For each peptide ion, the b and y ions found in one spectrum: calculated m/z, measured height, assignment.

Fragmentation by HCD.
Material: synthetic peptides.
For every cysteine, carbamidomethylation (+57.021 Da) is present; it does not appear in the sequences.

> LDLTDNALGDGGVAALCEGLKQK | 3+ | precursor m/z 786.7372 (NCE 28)
BEGIN PEAKS
147.113=0.05 <y1>
229.118=0.43 <b2>
275.171=0.04 <y2>
342.202=0.23 <b3>
403.266=0.06 <y3>
443.250=0.15 <b4>
488.268=0.03 <y8 2+>
523.787=0.03 <y9 2+>
558.277=0.10 <b5>
559.305=0.07 <y10 2+>
573.372=0.05 <y5>
665.861=0.18 <y13 2+>
672.320=0.04 <b6>
702.414=0.04 <y6>
723.375=0.11 <y14 2+>
743.357=0.19 <b7>
751.885=1.00 <y15 2+>
808.427=0.96 <y16 2+>
843.946=0.43 <y17 2+>
856.441=0.03 <b8>
862.445=0.13 <y7>
900.967=0.38 <y18 2+>
958.481=0.65 <y19 2+>
975.529=0.18 <y8>
1009.005=0.77 <y20 2+>
1046.566=0.13 <y9>
1065.547=0.16 <y21 2+>
1117.603=0.17 <y10>
1123.060=0.13 <y22 2+>
1330.715=0.07 <y13>
1502.763=0.08 <y15>
END PEAKS

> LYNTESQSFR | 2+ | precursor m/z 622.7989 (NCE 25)
BEGIN PEAKS
175.119=0.05 <y1>
277.155=0.55 <b2>
312.659=0.01 <y5 2+>
322.187=0.05 <y2>
377.180=0.01 <y6 2+>
391.198=0.17 <b3>
409.219=0.12 <y3>
427.704=0.02 <y7 2+>
484.725=0.10 <y8 2+>
492.245=0.07 <b4>
537.278=0.08 <y4>
566.257=0.12 <y9 2+>
621.288=0.04 <b5>
624.310=0.49 <y5>
708.320=0.01 <b6>
753.353=0.33 <y6>
836.378=0.03 <b7>
854.400=0.39 <y7>
923.411=0.01 <b8>
968.443=1.00 <y8>
1070.479=0.01 <b9>
1131.506=0.10 <y9>
END PEAKS

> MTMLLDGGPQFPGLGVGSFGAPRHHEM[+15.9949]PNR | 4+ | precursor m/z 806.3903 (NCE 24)
BEGIN PEAKS
175.119=0.03 <y1>
233.095=0.13 <b2>
364.136=0.20 <b3>
477.220=0.29 <b4>
533.250=0.03 <y4>
536.920=0.02 <y14 3+>
569.943=0.03 <y15 3+>
588.950=0.06 <y16 3+>
590.304=0.19 <b5>
595.286=0.07 <y9 2+>
659.315=0.18 <y11 2+>
678.003=0.96 <y19 3+>
705.331=0.12 <b6>
727.025=0.16 <y20 3+>
732.849=0.14 <y12 2+>
762.352=0.05 <b7>
776.365=0.24 <y13 2+>
802.062=0.20 <y22 3+>
804.876=0.60 <y14 2+>
819.374=0.11 <b8>
821.070=0.10 <y23 3+>
840.077=0.19 <y24 3+>
854.410=0.13 <y15 2+>
854.423=0.13 <b25 3+>
878.419=0.30 <y25 3+>
882.921=0.55 <y16 2+>
916.114=0.21 <y26 3+>
939.463=0.08 <y17 2+>
953.808=0.05 <y27 3+>
967.974=0.16 <y18 2+>
997.489=0.04 <y28 3+>
1016.500=1.00 <y19 2+>
1044.485=0.15 <b10>
1090.034=0.11 <y20 2+>
1191.554=0.15 <b11>
1345.628=0.04 <b13>
1345.652=0.04 <b26 2+>
END PEAKS

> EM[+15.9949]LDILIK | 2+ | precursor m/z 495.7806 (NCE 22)
BEGIN PEAKS
147.113=0.65 <y1>
260.197=0.40 <y2>
277.085=0.15 <b2>
357.742=0.04 <y6 2+>
373.281=0.85 <y3>
390.169=0.02 <b3>
431.259=0.12 <y7 2+>
486.365=0.36 <y4>
505.196=0.01 <b4>
601.392=0.79 <y5>
618.280=0.02 <b5>
714.476=1.00 <y6>
731.364=0.05 <b6>
844.448=0.02 <b7>
861.511=0.02 <y7>
END PEAKS

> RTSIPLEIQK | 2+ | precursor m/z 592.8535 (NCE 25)
BEGIN PEAKS
147.113=0.26 <y1>
275.171=0.29 <y2>
278.166=0.03 <b5 2+>
334.708=0.03 <b6 2+>
388.255=0.25 <y3>
399.229=0.19 <b7 2+>
455.771=0.14 <b8 2+>
458.272=0.28 <b4>
517.298=0.03 <y4>
519.801=0.03 <b9 2+>
668.409=0.18 <b6>
727.435=0.22 <y6>
797.452=1.00 <b7>
910.536=0.70 <b8>
1028.599=0.03 <y9>
1038.594=0.57 <b9>
END PEAKS

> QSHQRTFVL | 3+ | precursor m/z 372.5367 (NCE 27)
BEGIN PEAKS
132.102=1.00 <y1>
216.098=0.04 <b2>
231.170=0.06 <y2>
319.162=0.04 <b5 2+>
353.157=0.05 <b3>
369.686=0.38 <b6 2+>
443.220=0.84 <b7 2+>
450.756=0.02 <y7 2+>
492.754=0.22 <b8 2+>
494.272=0.03 <y8 2+>
635.388=0.04 <y5>
637.316=0.01 <b5>
738.364=0.06 <b6>
763.446=0.03 <y6>
885.433=0.18 <b7>
END PEAKS

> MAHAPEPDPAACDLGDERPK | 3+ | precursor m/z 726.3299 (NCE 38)
BEGIN PEAKS
147.113=0.13 <y1>
244.166=0.16 <y2>
340.144=1.00 <b3>
351.182=0.06 <y6 2+>
400.267=0.11 <y3>
411.181=0.70 <b4>
425.182=0.12 <b8 2+>
473.708=0.17 <b9 2+>
508.234=0.05 <b5>
509.227=0.08 <b10 2+>
529.309=0.87 <y4>
545.253=0.07 <y9 2+>
637.276=0.24 <b6>
644.336=0.12 <y5>
664.817=0.25 <y12 2+>
701.358=0.57 <y6>
814.442=0.48 <y7>
849.356=0.45 <b8>
929.469=0.32 <y8>
1017.446=0.07 <b10>
1089.499=0.43 <y9>
1160.536=0.34 <y10>
1231.574=0.10 <y11>
1328.626=0.26 <y12>
1540.706=0.08 <y14>
END PEAKS

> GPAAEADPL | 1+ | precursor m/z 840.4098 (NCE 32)
BEGIN PEAKS
155.081=0.26 <b2>
226.119=0.69 <b3>
229.155=1.00 <y2>
297.156=0.50 <b4>
344.182=0.16 <y3>
426.198=0.60 <b5>
497.235=0.44 <b6>
612.262=0.97 <b7>
END PEAKS

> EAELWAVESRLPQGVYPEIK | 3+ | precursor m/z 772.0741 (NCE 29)
BEGIN PEAKS
147.113=0.13 <y1>
201.087=0.13 <b2>
260.197=0.17 <y2>
325.181=0.04 <y5 2+>
330.130=0.41 <b3>
443.214=0.14 <b4>
486.292=0.30 <y4>
515.782=0.08 <y9 2+>
586.291=0.05 <b10 2+>
629.293=0.09 <b5>
649.356=0.14 <y5>
693.891=0.22 <y12 2+>
700.330=0.10 <b6>
755.388=0.08 <b13 2+>
758.412=0.35 <y13 2+>
805.445=0.08 <y7>
807.946=0.55 <y14 2+>
843.465=1.00 <y15 2+>
936.504=0.70 <y16 2+>
993.046=0.17 <y17 2+>
1030.557=0.14 <y9>
1057.568=0.08 <y18 2+>
1284.658=0.05 <b11>
1386.774=0.05 <y12>
END PEAKS

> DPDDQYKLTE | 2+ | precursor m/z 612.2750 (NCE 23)
BEGIN PEAKS
148.060=0.67 <y1>
213.087=0.25 <b2>
249.108=1.00 <y2>
328.114=0.35 <b3>
362.192=0.14 <y3>
431.682=0.02 <b7 2+>
443.141=0.34 <b4>
488.225=0.16 <b8 2+>
490.287=0.30 <y4>
506.235=0.05 <y8 2+>
538.748=0.82 <b9 2+>
554.761=0.71 <y9 2+>
571.199=0.36 <b5>
653.350=0.41 <y5>
734.263=0.31 <b6>
781.409=0.27 <y6>
862.358=0.23 <b7>
896.436=0.29 <y7>
975.442=0.65 <b8>
1011.463=0.35 <y8>
1076.490=0.38 <b9>
END PEAKS